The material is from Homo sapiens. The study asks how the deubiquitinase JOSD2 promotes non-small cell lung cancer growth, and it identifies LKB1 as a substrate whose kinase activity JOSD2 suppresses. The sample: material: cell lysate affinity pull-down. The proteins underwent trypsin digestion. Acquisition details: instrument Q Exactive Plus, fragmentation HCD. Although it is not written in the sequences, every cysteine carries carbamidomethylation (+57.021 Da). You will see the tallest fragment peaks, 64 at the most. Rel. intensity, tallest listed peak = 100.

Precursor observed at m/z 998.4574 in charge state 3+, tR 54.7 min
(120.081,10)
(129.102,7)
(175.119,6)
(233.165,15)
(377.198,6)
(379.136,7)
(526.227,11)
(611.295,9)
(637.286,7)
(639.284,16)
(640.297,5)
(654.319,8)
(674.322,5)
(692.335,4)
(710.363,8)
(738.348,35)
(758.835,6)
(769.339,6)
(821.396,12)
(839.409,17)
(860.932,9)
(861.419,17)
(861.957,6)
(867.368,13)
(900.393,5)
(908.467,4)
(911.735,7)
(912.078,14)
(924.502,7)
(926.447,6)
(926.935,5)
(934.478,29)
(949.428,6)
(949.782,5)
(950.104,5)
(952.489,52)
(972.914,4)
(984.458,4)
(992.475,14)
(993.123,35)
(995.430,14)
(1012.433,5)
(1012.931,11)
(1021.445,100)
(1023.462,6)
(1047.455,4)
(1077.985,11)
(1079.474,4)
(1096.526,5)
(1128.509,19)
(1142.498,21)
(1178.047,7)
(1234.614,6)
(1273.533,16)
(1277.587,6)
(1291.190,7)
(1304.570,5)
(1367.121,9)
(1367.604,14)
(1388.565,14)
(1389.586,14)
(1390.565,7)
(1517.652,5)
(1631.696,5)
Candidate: FLSN[Ammonia-loss]GHVTIPGQQDKDMFQETMEAMR
P(correct): 0.70
Competing matches: none found
Precursor neutral mass: 2992.350 Da
Annotated peaks: y17++ at 1021.445 | b9 at 952.489 | b7 at 738.348 | b9-H2O at 934.478 | y9 at 1142.498 | b20++ at 1128.509 | b8 at 839.409 | b6 at 639.284 | y10 at 1273.533 | a2 at 233.165 | y24+++ 13C at 912.078 | y11 at 1388.565 | y8 at 995.430 | y7 at 867.368 | b8-H2O at 821.396 | y18++ at 1077.985 | y17-NH3++ at 1012.931 | int(PGQQD) at 526.227 | immonium F at 120.081 | a6 at 611.295 | y24++ at 1367.121 | b16++ at 860.932 | a7 at 710.363 | int(PGQQDK) at 654.319 | y5 at 637.286 | y20++ at 1178.047 | int(SN[Ammonia-loss]GH) at 379.136 | y24+++ at 911.735 | y1 at 175.119 | b12 at 1234.614 | y12++ at 758.835 | y3 at 377.198 | b17++ at 926.447 | y13 at 1631.696 | y17-H2O++ at 1012.433 | y16++ at 972.914